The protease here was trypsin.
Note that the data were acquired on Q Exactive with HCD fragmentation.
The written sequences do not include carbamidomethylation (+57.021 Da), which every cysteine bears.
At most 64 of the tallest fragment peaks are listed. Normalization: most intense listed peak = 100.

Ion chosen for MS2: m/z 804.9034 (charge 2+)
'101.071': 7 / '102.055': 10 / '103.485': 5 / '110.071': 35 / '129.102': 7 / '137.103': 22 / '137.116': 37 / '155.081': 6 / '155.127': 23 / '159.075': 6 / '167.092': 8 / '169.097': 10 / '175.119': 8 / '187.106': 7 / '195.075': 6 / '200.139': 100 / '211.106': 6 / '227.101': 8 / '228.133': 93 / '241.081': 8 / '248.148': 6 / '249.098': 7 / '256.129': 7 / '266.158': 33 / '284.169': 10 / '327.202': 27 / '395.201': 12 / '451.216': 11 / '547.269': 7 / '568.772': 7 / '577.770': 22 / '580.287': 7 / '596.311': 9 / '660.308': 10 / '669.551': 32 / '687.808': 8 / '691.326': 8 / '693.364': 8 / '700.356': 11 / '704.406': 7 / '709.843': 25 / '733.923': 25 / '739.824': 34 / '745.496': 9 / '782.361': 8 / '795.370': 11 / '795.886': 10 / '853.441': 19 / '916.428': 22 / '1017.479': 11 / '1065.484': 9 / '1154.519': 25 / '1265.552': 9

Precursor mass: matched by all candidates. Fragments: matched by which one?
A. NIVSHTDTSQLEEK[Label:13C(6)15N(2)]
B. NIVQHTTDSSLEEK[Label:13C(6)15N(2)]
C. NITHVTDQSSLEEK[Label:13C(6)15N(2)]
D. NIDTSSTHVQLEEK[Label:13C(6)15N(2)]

B

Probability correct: 99%
Peak annotations: 101.07 = Imm-Q; 102.06 = Imm-E; 110.07 = Imm-H; 137.12 = y1-H2O; 155.13 = y1; 200.14 = a2; 211.11 = b2-NH3; 228.13 = b2; 266.16 = y2-H2O; 284.17 = y2; 327.20 = b3; 395.20 = y3-H2O; 568.77 = y10-H2O(2+); 577.77 = y10(2+); 691.33 = y12(2+); 693.36 = b6; 700.36 = y6; 795.89 = precursor-H2O(2+); 916.43 = y8; 1017.48 = y9; 1065.48 = b10-H2O; 1154.52 = y10; 1265.55 = y11-NH3